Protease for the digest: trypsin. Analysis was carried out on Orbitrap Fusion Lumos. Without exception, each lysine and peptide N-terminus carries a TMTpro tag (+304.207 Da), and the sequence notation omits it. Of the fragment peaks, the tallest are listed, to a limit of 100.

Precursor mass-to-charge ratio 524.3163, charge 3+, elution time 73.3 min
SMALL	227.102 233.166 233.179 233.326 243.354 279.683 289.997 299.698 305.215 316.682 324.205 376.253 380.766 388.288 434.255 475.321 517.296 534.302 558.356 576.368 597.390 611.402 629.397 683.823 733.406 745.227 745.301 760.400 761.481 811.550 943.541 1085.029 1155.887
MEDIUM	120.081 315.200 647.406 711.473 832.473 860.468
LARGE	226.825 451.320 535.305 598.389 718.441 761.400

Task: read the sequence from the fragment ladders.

The precursor has m/z 524.3163 and charge 3+, which gives a neutral mass of 1569.927 Da.

The y series goes from the C-terminus, and its starting value is water plus a proton (19.018):
y1 451.320: +432.302 = K(+304.21)
y2 598.389: +147.069 = F
y3 711.473: +113.084 = L/I
Between the last y ion and the whole peptide (MH+): 859.46 = a gap (residues unknown)

With a proton (1.007) as the starting point, the b ladder from the N-terminus reads:
b1 434.255: +433.248 = E with the terminal +304.21
b2 535.305: +101.050 = T
b4 761.400: +226.095 = tentatively E + P, order unknown
b5 860.468: +99.068 = V
From: last b ion; to: whole peptide (MH+ - H2O); difference: 692.46 = a gap (residues unknown)

Reading, N- to C-terminus: ET(226.095 Da)VLFK (unresolved stretches are given as masses). L stands for leucine or isoleucine, which have the same mass.

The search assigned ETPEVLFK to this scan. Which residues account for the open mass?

PE weighs 226.095, for the gap of 226.095.
The peptide's calculated mass is 1569.926 Da.

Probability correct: 99%
Interpreted peaks:
m/z 451.320: y1
m/z 598.389: y2
m/z 299.698: y2^2
m/z 711.473: y3
m/z 434.255: b1
m/z 535.305: b2
m/z 761.400: b4
m/z 860.468: b5
m/z 517.296: b2-H2O
m/z 733.406: a4
m/z 832.473: a5
m/z 227.102: int PE
m/z 120.081: imm(F)
m/z 305.215: cleaved tag